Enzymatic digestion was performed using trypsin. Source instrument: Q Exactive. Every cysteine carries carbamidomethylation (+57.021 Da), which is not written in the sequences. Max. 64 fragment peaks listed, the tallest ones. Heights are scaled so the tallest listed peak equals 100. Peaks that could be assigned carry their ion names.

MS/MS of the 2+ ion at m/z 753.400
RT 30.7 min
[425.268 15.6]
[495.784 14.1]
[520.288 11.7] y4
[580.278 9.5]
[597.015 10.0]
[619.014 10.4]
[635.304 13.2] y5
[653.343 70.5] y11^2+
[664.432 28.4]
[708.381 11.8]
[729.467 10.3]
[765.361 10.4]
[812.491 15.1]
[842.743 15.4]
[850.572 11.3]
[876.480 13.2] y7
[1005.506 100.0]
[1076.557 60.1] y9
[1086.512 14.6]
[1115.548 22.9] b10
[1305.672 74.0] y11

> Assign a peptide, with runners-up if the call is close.
TVTQAEKLDEMLK
Est. probability: 0.99

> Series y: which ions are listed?
y4, y5, y7, y9 and y11.